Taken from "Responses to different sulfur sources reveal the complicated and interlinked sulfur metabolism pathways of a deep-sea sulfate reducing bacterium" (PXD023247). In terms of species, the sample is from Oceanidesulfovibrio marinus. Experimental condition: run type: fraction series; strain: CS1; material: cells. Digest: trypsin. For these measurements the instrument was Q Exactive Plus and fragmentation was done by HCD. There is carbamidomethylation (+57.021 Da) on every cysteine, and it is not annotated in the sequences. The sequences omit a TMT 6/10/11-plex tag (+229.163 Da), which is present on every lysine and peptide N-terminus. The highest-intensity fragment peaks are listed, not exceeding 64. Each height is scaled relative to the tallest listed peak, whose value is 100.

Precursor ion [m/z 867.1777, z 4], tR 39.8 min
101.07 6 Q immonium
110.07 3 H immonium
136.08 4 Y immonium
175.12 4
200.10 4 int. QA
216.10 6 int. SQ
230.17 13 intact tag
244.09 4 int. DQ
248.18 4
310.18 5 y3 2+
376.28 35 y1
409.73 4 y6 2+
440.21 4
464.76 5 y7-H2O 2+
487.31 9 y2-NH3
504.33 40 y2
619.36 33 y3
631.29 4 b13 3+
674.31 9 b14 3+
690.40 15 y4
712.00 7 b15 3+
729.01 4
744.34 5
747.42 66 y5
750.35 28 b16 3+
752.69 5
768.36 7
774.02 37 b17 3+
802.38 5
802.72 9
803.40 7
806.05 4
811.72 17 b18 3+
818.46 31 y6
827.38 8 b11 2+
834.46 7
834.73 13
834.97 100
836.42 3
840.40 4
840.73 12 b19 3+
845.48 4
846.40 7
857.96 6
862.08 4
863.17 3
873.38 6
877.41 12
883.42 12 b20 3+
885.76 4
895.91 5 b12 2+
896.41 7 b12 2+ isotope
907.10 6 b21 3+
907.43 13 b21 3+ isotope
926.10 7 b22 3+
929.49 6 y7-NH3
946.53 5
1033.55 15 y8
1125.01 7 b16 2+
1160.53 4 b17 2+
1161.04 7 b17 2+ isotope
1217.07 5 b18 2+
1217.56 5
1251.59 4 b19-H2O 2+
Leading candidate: M[Oxidation]EPLRDDMWAYHTELDALSQAGADQK (possible, 55%); or MEPLRDDM[Oxidation]WAYHTELDALSQAGADQK (possible, 45%)
The peaks do not settle the modification site.